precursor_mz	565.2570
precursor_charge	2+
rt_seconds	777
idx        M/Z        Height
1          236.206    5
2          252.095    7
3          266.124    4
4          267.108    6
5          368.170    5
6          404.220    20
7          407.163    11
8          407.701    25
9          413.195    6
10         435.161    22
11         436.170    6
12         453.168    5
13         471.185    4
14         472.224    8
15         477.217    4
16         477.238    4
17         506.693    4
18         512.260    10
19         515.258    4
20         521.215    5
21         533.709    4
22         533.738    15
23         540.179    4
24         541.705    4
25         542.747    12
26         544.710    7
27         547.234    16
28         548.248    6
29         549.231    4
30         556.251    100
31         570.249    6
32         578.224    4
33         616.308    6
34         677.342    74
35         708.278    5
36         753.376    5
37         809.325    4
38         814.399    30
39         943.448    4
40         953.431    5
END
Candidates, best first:
* (cam)-EEHLC(cam)TQR (75%)
* E(cam)EHLC(cam)TQR (15%)
From protein: Isoform 2 of Tropomyosin alpha-3 chain (TPM3, P06753-2)
Protein positions: 229-236
Organism: Homo sapiens
Precursor neutral mass: 1128.499 Da
Peak assignments, assuming the first: 267.108 is internal-EH, 404.220 is y3, 407.701 is y6++, 435.161 is b3-H2O, 453.168 is b3, 472.224 is y7++, 547.234 is y4-NH3, 548.248 is b4-H2O, 556.251 is parent-H2O++, 677.342 is y5, 708.278 is b5-H2O, 809.325 is b6-H2O, 814.399 is y6, 943.448 is y7

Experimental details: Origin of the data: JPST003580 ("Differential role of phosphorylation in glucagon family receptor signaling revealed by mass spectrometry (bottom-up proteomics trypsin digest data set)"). Species: Homo sapiens. The study asks which C-terminal tail residues of glucagon-family class B1 GPCRs (GCGR, GIPR, GLP-1R) become phosphorylated after agonist stimulation. In this bottom-up dataset, HEK293-derived cells transiently expressing FLAG-tagged GCGR or GIPR were stimulated for 10 min with 1 µM native peptide agonist or DMSO vehicle. In a further GCGR experiment, cells were treated with a biotinylated agonist or antagonist and the receptor was enriched on streptavidin. Receptors were immunoprecipitated or enriched and digested with trypsin for phosphopeptide quantification. Conditions of this sample: strain: FreeStyle 293-F; material: cells; treatment: glucagon (1-29); dose: 1 µM; time: 10 min. The proteins had been digested by trypsin.